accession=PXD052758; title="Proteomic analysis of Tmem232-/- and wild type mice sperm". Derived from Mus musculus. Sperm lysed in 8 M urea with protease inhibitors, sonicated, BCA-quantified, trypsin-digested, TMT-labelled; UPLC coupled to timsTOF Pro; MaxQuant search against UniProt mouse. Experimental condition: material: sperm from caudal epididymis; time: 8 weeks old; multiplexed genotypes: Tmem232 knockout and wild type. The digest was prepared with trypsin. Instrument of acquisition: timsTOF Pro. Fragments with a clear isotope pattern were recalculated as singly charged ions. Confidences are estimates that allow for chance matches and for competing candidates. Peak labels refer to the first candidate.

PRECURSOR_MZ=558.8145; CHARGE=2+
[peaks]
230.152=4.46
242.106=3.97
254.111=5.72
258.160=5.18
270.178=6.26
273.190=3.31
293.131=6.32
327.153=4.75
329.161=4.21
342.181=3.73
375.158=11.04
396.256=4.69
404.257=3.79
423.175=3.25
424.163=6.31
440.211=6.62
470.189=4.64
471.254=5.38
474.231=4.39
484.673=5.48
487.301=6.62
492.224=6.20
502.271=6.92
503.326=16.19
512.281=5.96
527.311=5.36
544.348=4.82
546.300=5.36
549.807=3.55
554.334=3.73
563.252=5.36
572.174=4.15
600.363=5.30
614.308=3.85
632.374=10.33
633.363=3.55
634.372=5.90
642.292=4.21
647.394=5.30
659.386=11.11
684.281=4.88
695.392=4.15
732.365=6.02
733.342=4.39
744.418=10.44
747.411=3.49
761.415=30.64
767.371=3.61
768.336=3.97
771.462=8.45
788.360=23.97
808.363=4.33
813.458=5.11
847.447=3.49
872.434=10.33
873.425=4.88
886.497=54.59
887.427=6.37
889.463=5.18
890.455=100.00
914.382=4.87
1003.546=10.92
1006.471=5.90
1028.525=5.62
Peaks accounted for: 404.257 y3, 503.326 y4, 632.374 y5, 761.415 y6, 890.455 y7, 1003.546 y8, 502.271 y8²⁺, 614.308 b5, 872.434 y7-H2O, 873.425 y7-NH3, 549.807 p-H2O²⁺
Sequences that fit:
1. LLEEEVTKR - 99%
Formula: C48H85N13O17 | Monoisotopic mass: 1115.6186 Da | Mass error: -3.8 ppm | Bonds covered: 6 of 8 | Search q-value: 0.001 | Neutral mass: 1115.614 Da | Residues the ladder does not order: T7-R9